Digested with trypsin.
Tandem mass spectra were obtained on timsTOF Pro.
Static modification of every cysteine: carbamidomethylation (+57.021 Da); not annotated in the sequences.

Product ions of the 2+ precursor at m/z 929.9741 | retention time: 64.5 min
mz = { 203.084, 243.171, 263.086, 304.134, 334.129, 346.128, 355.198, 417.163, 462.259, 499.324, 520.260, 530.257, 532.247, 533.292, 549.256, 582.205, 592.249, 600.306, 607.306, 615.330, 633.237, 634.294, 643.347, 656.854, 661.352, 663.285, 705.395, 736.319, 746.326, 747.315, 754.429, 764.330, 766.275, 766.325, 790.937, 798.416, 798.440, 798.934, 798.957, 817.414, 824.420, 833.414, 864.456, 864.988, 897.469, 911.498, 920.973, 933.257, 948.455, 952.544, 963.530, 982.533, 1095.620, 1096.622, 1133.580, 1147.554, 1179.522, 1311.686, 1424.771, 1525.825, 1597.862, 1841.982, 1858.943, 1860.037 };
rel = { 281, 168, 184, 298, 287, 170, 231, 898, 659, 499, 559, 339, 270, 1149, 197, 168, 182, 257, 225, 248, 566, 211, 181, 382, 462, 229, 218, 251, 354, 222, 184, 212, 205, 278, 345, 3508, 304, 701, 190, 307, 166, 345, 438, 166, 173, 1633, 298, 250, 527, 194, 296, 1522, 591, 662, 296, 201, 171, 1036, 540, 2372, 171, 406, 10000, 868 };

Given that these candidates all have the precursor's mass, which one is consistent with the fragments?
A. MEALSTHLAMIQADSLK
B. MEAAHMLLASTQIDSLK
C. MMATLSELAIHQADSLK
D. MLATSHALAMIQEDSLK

Select C (MMATLSELAIHQADSLK). Matches (b and y ions) = 5 for A, 2 for B, 16 for C and 2 for D.

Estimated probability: 99%
Annotation: 203.084 (internal MA) | 243.171 (y2-NH3) | 263.086 (b2) | 304.134 (internal MAT) | 334.129 (b3) | 417.163 (b4-H2O) | 462.259 (y4) | 530.257 (b5-H2O) | 533.292 (y5) | 643.347 (y6-H2O) | 661.352 (y6) | 746.326 (b7-H2O) | 764.330 (b7) | 798.416 (y7) | 798.934 (y15²⁺) | 864.456 (y16²⁺) | 911.498 (y8) | 920.973 (p-H2O²⁺) | 948.455 (b9) | 982.533 (y9) | 1095.620 (y10) | 1096.622 (y10 13C) | 1311.686 (y12) | 1424.771 (y13) | 1525.825 (y14) | 1858.943 (p)